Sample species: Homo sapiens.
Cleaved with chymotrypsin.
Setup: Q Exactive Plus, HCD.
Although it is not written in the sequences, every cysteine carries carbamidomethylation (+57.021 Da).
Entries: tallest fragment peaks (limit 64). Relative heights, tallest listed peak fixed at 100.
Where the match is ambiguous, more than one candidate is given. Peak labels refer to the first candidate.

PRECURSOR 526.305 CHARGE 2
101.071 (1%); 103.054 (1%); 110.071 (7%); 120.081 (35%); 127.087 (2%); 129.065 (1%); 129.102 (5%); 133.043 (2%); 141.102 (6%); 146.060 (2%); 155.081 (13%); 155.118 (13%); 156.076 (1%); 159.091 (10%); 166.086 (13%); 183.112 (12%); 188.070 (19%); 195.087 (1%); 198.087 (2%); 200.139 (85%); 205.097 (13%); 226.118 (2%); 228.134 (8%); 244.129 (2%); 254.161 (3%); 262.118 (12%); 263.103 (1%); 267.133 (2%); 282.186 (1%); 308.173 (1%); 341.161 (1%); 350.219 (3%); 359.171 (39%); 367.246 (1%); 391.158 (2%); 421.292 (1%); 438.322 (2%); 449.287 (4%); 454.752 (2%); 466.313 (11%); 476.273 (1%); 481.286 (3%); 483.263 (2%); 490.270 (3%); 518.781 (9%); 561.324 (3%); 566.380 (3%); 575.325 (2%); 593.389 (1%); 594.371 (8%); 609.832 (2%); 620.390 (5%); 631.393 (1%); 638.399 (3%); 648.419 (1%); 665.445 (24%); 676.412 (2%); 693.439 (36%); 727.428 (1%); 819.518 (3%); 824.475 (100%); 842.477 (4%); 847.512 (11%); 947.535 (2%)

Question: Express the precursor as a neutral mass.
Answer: (m/z − 1.00728) × 2 = 1050.595 Da.

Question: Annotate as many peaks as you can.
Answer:
* 205.097 = y1 +W
* 262.118 = y2 +G
* 359.171 = y3 +P
* 727.428 = y6 +RLV
* 824.475 = y7 +P
* 228.134 = b2 +NI
* 481.286 = b4 +PR
* 594.371 = b5 +L
* 693.439 = b6 +V
* 847.512 = b8 +PG
* 341.161 = y3-H2O
* 676.412 = b6-NH3
* 200.139 = a2
* 566.380 = a5
* 665.445 = a6
* 819.518 = a8
* 127.087 = int(PG-CO)
* 155.081 = int(PG)
* 254.161 = int(PR)
* 367.246 = int(IPR)
* 466.313 = int(PRLV)
* 620.390 = int(PRLVPG)
* 159.091 = immonium W

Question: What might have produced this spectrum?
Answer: NIPRLVPGW
Confidence in the match: secure
Other candidates: -

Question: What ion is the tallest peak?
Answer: The m/z 824.475 peak is y7, meaning the last 7 residues (PRLVPGW), charge 1+.